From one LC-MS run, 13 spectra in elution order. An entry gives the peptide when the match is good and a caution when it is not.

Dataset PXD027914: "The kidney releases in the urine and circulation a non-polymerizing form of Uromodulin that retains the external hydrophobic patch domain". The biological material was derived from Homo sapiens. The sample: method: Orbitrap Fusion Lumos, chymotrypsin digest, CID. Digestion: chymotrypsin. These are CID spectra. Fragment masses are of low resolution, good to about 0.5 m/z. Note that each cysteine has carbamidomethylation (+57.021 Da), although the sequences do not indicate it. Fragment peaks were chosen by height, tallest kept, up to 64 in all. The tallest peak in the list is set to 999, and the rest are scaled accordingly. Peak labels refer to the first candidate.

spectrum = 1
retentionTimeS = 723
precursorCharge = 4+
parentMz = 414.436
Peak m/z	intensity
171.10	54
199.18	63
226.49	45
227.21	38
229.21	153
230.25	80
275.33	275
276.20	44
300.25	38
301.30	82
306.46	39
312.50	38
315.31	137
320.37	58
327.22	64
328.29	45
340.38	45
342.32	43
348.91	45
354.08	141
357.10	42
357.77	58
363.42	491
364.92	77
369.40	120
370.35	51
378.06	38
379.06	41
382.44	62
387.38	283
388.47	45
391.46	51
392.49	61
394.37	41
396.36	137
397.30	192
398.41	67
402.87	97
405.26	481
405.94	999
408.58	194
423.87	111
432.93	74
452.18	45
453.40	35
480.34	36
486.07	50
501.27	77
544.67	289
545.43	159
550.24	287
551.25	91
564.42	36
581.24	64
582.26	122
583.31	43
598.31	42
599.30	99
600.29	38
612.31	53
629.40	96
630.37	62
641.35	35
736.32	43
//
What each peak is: y4 (550.24) | y6 (736.32) | b4 (452.18) | b7++ (396.36) | y7-H2O++ (423.87) | b7-H2O++ (387.38) | y9+++ or b10-H2O+++ (363.42) | y4 iso1 (551.25)
Suggested sequence: EKHGN(deam)SHQGEPRDY (0.90)
Molecular formula: C68H99N23O26; Cleavages seen: 4 of 13

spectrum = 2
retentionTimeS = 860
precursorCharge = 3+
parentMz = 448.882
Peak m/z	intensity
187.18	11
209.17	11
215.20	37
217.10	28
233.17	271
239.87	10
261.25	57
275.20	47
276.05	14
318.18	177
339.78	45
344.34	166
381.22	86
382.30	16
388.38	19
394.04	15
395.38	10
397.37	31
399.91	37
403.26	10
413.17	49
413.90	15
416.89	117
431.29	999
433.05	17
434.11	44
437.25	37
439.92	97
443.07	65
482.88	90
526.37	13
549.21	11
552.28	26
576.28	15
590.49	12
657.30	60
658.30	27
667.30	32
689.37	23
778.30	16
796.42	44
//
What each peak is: y5 (552.28) | y6 (667.30) | y7 (796.42) | y8++ (434.11) | y9++ (482.88) | b3 (381.22) | b5++ (275.20) | b6++ (339.78) | b7++ (397.37) | b8-H2O++ (416.89) | prec-H2O+++ (443.07) | b3 iso1 (382.30)
Suggested sequence: SRHPAEN(deam)GKSNF (0.98)
Molecular formula: C56H85N19O20; Cleavages seen: 5 of 11

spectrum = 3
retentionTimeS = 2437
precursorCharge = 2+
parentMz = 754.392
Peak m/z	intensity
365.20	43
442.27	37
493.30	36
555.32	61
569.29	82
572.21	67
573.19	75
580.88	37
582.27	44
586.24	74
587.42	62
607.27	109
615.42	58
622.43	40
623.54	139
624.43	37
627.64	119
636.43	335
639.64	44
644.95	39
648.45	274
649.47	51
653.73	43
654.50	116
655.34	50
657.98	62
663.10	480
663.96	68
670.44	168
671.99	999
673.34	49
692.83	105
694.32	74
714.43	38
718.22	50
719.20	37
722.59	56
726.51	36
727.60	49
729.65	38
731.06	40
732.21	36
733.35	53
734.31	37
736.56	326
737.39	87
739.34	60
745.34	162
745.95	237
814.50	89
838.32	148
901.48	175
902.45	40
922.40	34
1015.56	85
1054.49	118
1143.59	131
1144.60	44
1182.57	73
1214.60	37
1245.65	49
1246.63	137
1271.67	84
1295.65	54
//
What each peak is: y3 (365.20) | y4 (493.30) | y5 (607.27) | y6 (694.32) | y8 (838.32) | y10 (1054.49) | y11 (1182.57) | y12 (1295.65) | y12++ (648.45) | b5 (569.29) | b6 (670.44) | b8 (814.50) | b9 (901.48) | b10 (1015.56) | b11 (1143.59) | b12 (1271.67) | b12++ (636.43) | b13++ (671.99) | y7-H2O (733.35) | y9-NH3 (922.40) | b7-H2O (739.34) | prec-H2O++ (745.34) | b9 iso1 (902.45) | b11 iso1 (1144.60)
Suggested sequence: VILKN(deam)TSGSNQQAF (0.98)
Molecular formula: C65H106N18O23; Cleavages seen: 11 of 13

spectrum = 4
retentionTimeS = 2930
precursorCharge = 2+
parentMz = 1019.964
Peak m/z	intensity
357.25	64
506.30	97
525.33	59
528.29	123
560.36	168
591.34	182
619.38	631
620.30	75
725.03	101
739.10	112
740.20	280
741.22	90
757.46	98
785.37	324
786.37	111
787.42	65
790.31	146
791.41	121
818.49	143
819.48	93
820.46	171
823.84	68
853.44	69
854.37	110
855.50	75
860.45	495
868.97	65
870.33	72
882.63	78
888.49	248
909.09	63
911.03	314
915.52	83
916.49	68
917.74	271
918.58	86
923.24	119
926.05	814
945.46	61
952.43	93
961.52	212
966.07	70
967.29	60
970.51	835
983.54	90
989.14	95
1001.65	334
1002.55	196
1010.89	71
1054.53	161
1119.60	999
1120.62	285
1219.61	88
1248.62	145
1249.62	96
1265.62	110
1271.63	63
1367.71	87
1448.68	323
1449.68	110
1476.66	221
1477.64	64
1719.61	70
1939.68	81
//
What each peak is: y6 (820.46) | y8 (1054.53) | y10 (1265.62) | y12 (1476.66) | y12++ (739.10) | y15++ (926.05) | b11 (1219.61) | b7-NH3 (757.46) | b8-H2O (853.44) | b8-NH3 (854.37) | y10-NH3 or a12 (1248.62) | prec-H2O++ (1010.89) | b8-NH3 iso1 (855.50) | y12 iso1 (1477.64)
Suggested sequence: TSPNYPNPNPHGRICEW (0.90)
Molecular formula: C89H127N27O27S; Cleavages seen: 5 of 16

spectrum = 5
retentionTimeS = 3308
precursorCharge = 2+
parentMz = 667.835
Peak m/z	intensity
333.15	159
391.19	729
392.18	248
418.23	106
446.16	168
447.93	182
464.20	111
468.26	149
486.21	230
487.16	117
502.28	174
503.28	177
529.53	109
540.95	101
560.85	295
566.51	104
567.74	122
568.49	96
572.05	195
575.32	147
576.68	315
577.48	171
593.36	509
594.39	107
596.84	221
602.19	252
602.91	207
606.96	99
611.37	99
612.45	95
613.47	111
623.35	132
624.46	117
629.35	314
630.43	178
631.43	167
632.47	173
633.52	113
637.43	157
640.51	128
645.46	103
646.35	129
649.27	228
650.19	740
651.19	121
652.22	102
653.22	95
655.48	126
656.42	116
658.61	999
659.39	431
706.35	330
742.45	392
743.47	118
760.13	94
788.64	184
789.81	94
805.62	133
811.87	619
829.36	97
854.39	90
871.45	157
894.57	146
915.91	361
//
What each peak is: y4 (464.20) | y5 (593.36) | y6 (706.35) | y7 (805.62) | b6 (629.35) | b7 (742.45) | b8 (871.45) | b6-H2O (611.37) | a5 (502.28) | prec-H2O++ (658.61) | y5 iso1 (594.39) | b7 iso1 (743.47)
Suggested sequence: DAKQSVIEM(ox)ANL (0.90)
Molecular formula: C55H95N15O21S; Cleavages seen: 4 of 11

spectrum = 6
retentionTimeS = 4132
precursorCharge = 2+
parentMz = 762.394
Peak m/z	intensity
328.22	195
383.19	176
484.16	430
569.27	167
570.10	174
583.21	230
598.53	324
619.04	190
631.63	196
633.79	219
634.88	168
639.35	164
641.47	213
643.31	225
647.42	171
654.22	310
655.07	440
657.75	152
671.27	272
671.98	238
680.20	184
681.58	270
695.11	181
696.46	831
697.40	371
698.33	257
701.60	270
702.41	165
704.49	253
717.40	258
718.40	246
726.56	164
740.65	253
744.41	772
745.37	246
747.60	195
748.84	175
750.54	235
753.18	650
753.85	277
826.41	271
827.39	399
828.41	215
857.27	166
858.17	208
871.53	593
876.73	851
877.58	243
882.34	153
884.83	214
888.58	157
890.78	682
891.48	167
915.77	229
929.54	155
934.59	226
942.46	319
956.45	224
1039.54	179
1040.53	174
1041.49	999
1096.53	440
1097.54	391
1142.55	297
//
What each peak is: y6 (698.33) | y7 (827.39) | y8 (942.46) | y9 (1039.54) | y10 (1096.53) | y11++ (598.53) | y12++ (655.07) | y13++ (704.49) | b3 (328.22) | b5 (484.16) | b7 or b13++ (696.46) | prec-H2O++ (753.18) | y7 iso1 (828.41)
Suggested sequence: DVIVGPDETKHAEL with an M+1 precursor (0.99)
Molecular formula: C66H107N17O24; Cleavages seen: 8 of 13

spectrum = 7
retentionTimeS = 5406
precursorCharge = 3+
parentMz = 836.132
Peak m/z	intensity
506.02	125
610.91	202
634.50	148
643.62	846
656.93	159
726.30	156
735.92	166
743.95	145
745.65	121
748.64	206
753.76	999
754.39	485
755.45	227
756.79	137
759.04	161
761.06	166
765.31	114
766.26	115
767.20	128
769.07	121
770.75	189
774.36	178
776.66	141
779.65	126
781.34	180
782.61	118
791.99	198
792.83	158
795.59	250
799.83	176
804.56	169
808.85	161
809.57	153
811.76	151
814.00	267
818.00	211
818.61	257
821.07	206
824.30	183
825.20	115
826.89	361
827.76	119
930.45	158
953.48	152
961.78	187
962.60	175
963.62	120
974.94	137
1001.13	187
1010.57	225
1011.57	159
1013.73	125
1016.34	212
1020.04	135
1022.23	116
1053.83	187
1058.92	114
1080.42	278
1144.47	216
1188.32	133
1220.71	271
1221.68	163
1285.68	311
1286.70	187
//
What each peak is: -
Suggested sequence: not identified

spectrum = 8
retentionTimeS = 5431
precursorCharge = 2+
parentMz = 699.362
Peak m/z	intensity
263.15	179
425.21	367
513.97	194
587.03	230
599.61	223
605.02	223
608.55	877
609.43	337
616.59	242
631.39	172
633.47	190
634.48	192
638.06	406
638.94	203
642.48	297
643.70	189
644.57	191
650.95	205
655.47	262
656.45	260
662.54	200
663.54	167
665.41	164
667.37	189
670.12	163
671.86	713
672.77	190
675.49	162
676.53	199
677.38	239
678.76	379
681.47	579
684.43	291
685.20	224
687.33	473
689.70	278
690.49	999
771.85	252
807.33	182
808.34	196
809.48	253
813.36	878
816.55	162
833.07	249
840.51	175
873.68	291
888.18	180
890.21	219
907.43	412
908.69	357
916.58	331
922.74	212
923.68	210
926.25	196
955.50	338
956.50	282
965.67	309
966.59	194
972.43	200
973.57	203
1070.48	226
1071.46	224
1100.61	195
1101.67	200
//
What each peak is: y3 (425.21) | y9 (1070.48) | b9 (972.43) | b10 (1100.61) | b11++ (608.55) | y11++ or b6-NH3 (642.48)
Suggested sequence: LNVGFQEALKDY with an M+1 precursor (0.90)
Molecular formula: C64H97N15O20; Cleavages seen: 4 of 11

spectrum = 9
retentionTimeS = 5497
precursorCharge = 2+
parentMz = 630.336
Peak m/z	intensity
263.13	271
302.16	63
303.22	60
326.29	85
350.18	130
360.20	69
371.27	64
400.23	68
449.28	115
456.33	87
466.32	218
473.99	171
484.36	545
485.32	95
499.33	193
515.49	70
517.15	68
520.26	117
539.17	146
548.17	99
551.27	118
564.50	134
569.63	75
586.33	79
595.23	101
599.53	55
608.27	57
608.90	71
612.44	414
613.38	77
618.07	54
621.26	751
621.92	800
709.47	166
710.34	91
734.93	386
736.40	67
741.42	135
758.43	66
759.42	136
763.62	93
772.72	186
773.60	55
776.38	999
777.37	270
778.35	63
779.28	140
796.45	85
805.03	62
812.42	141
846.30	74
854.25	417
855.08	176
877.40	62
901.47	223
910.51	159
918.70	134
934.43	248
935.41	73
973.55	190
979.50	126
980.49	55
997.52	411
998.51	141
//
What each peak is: y2 (263.13) | y3 (350.18) | y5 (551.27) | y7 (776.38) | y8 (877.40) | y9 (934.43) | b3 (326.29) | b5 (484.36) | b7 (709.47) | b8 (796.45) | b9 (910.51) | b10 (997.52) | y7-H2O (758.43) | b5-H2O (466.32) | b10-H2O (979.50) | a5 (456.33) | prec-H2O++ (621.26) | b5 iso1 (485.32) | b7 iso1 (710.34) | y7 iso1 (777.37) | y9 iso1 (935.41) | b10 iso1 (998.51)
Suggested sequence: LVLGTPQSNSPF (0.99)
Molecular formula: C57H90N14O18; Cleavages seen: 7 of 11

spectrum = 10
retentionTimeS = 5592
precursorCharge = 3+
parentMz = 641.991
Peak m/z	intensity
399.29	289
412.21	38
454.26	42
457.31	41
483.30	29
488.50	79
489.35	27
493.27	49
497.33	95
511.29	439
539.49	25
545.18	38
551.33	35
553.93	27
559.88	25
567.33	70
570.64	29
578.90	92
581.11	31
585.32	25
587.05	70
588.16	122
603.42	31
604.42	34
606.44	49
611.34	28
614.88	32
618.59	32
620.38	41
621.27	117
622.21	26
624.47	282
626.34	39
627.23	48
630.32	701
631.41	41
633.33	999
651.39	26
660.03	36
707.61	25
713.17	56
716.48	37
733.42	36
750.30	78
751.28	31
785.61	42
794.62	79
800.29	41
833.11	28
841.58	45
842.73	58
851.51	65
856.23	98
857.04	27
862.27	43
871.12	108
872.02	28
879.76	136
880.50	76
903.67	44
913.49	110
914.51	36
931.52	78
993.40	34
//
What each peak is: y5 (621.27) | y6 (750.30) | y8 (993.40) | y8++ (497.33) | b5 (606.44) | b8 (931.52) | b10++ (588.16) | b15++ (879.76) | b8-H2O (913.49) | b10-H2O++ (578.90) | b15-H2O++ (871.12) | y5 iso1 (622.21) | y6 iso1 (751.28)
Suggested sequence: EILHLPN(deam)LNEEQRNGF (0.85) or EILHLPNLNEEQRN(deam)GF (0.10)
Same sequence; the site is what is uncertain.
Molecular formula: C84H130N24O28; Cleavages seen: 5 of 15

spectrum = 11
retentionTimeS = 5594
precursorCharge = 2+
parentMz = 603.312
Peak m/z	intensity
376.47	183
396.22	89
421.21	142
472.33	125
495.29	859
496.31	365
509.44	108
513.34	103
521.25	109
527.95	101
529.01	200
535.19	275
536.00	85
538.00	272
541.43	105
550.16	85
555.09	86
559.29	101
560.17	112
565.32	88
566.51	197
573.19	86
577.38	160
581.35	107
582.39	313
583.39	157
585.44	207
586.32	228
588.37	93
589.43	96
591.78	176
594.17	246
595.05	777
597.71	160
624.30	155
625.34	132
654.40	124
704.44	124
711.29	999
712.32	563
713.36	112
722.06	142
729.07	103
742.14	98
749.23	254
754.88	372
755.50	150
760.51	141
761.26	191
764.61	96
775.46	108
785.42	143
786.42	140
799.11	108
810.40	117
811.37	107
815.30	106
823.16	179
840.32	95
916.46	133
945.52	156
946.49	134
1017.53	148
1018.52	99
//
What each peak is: y6 (624.30) | y7 (711.29) | y8 (810.40) | b4 (396.22) | b5 (495.29) | b6 (582.39) | b9 (840.32) | b6-NH3 (565.32) | b5 iso1 (496.31) | b6 iso1 (583.39) | y7 iso1 (712.32)
Suggested sequence: ANPIVSSGNSLF (0.60)

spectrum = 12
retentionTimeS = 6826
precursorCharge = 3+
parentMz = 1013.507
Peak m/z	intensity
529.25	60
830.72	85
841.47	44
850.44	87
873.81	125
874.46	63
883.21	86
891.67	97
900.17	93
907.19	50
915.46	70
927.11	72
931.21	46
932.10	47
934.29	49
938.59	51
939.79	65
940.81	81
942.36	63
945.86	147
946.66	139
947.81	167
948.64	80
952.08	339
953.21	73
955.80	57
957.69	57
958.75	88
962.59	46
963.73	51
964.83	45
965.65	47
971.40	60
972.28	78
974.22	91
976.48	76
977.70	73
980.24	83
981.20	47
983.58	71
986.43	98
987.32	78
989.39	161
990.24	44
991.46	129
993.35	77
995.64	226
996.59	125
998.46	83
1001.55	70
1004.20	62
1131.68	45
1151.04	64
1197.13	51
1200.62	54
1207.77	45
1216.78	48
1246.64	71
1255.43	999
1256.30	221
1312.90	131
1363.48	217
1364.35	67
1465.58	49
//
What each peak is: y17++ (991.46) | y22++ (1255.43) | y23++ (1312.90) | y25+++ (952.08) | b5 (529.25) | y7-H2O (942.36) | b25++ or y24++ (1363.48)
Suggested sequence: AIQTDPNSNDGLVTVVKPIDFETNRM(ox)F with an M+1 precursor (0.40)

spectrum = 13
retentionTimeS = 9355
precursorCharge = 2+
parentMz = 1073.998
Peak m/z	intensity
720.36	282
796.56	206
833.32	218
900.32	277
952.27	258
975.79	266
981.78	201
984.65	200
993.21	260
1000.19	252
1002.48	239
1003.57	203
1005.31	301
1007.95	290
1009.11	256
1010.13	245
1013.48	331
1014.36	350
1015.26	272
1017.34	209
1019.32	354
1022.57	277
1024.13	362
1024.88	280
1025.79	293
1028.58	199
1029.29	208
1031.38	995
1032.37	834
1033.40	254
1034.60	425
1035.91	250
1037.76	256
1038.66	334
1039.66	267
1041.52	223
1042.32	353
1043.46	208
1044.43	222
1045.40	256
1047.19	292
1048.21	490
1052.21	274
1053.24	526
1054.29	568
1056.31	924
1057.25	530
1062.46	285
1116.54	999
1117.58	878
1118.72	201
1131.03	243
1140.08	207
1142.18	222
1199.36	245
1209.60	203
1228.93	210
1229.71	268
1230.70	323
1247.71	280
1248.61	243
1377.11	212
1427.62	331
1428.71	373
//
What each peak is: y7 (720.36) | y8 (833.32) | y10 (1019.32) | y11 (1116.54) | y12 (1247.71) | b8 (900.32) | b9 (1031.38) | b13 (1427.62) | b9-H2O (1013.48) | b9-NH3 (1014.36) | b9-NH3 iso1 (1015.26) | y11 iso1 (1117.58) | y12 iso1 (1248.61)
Suggested sequence: IAEVENDEMPADLPSLAADF (0.90)
Molecular formula: C93H143N21O35S; Cleavages seen: 5 of 19